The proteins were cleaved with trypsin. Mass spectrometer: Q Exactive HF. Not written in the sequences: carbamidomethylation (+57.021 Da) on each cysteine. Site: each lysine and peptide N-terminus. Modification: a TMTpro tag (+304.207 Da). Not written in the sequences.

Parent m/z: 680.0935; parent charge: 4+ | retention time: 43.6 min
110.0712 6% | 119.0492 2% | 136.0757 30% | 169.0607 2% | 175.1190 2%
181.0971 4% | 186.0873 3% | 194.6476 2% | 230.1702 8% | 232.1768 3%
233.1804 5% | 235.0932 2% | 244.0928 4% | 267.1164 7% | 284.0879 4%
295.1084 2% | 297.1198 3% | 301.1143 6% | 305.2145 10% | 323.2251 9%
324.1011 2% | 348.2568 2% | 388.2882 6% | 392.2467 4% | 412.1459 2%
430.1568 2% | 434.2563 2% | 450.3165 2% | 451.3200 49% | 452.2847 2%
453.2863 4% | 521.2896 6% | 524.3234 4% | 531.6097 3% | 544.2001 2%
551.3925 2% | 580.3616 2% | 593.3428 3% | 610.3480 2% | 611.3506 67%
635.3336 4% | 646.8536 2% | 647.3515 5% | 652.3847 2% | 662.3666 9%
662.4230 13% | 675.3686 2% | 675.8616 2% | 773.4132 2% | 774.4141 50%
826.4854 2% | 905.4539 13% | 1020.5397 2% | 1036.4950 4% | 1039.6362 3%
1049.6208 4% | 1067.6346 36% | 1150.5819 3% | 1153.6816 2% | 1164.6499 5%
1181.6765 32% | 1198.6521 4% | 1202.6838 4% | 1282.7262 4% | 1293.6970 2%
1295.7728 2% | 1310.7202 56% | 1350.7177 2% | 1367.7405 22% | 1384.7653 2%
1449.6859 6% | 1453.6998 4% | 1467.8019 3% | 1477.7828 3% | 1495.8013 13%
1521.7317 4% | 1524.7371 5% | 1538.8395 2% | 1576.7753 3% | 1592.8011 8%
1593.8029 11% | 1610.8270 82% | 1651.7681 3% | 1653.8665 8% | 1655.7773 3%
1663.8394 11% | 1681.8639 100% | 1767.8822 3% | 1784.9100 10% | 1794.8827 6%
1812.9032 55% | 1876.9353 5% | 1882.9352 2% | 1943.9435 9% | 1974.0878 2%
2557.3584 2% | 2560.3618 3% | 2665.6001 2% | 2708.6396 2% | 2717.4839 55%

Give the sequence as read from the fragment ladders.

The precursor ion at m/z 680.0935 carries charge 4+, so its neutral mass is 2716.345 Da.

Start at 19.018 (water plus a proton) and follow the y series from the C-terminus:
y1 451.3200: +432.3022 = K(+304.21)
y2 611.3506: +160.0306 = C(+57.02)
y3 774.4141: +163.0635 = Y
y4 905.4539: +131.0398 = M
y5 1036.4950: +131.0411 = M
Subtracting the last y ion from MH+: 1680.86 = a gap of unknown composition

b series read N-terminus first; origin at a proton (1.007):
b1 392.2467: +391.2394 = S with the terminal +304.21
b2 521.2896: +129.0429 = E
b3 635.3336: +114.0440 = N
b4 1067.6346: +432.3010 = K(+304.21)
b5 1181.6765: +114.0419 = N
b6 1310.7202: +129.0437 = E
b7 1367.7405: +57.0203 = G
b8 1495.8013: +128.0608 = Q
b9 1610.8270: +115.0257 = D
b10 1681.8639: +71.0369 = A
b11 1812.9032: +131.0393 = M
b12 1943.9435: +131.0403 = M
Spacing between the final b ion and MH+ minus water: 755.40 = a gap of unknown composition

So the match is SENKNEGQDAMMYCK, and its mass works out to 2716.344 Da.

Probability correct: 99%
Peak identities: {"136.0757": "imm Y", "186.0873": "int GQ", "244.0928": "int EN", "267.1164": "int MY-CO", "295.1084": "int MY", "301.1143": "int NEG", "305.2145": "tag ion", "324.1011": "int YC", "392.2467": "b1", "430.1568": "int EGQD", "451.3200": "y1", "521.2896": "b2", "593.3428": "y2-H2O", "611.3506": "y2", "635.3336": "b3", "646.8536": "b6-H2O^2+", "647.3515": "b6-NH3^2+", "675.3686": "b7-H2O^2+", "675.8616": "b7-NH3^2+", "774.4141": "y3", "905.4539": "y4", "1036.4950": "y5", "1039.6362": "a4", "1049.6208": "b4-H2O", "1067.6346": "b4", "1153.6816": "a5", "1164.6499": "b5-NH3", "1181.6765": "b5", "1282.7262": "a6", "1293.6970": "b6-NH3", "1310.7202": "b6", "1350.7177": "b7-NH3", "1367.7405": "b7", "1467.8019": "a8", "1477.7828": "b8-H2O", "1495.8013": "b8", "1593.8029": "b9-NH3", "1610.8270": "b9", "1653.8665": "a10", "1663.8394": "b10-H2O", "1681.8639": "b10", "1784.9100": "a11", "1794.8827": "b11-H2O", "1812.9032": "b11", "1943.9435": "b12"}